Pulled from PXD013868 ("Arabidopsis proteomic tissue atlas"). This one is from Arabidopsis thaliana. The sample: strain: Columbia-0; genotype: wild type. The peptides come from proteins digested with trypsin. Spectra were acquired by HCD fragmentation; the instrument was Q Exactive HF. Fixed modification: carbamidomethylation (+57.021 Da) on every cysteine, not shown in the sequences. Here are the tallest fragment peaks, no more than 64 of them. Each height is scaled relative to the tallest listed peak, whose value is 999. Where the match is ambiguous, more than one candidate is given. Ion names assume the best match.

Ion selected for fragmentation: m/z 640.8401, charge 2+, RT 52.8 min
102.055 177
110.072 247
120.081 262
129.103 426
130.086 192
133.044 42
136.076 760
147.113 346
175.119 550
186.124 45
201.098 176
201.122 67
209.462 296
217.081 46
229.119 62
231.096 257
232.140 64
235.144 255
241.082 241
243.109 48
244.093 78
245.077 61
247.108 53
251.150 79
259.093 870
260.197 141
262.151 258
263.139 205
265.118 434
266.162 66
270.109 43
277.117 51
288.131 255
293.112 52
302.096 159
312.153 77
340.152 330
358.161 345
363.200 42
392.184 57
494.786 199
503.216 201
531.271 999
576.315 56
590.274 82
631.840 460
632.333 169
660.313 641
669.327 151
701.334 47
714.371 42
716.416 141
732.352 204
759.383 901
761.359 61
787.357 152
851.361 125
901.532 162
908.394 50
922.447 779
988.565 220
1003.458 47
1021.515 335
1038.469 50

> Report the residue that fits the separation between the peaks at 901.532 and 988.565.
Measured gap 87.033 versus residue mass 87.032: a match to serine (S).

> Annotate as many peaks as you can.
147.113 → y1 +K
260.197 → y2 +I
716.416 → y6
901.532 → y8 +GK
988.565 → y9 +S
494.786 → y9^2+
576.315 → y10^2+ +Y
293.112 → b2 +EY
908.394 → b8
129.103 → y1-18
130.086 → y1-17
102.055 → a1
265.118 → a2
136.076 → Y immonium

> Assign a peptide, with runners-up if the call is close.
{"EYSGKVDELIK": "99%"}
Likely also present: EEVYVEPQMR (2+, m/z 640.31): y1 175.119, b2 259.093, b3 358.161, y4 531.271, y5 660.313, y6 759.383, y7 922.447, y8 1021.515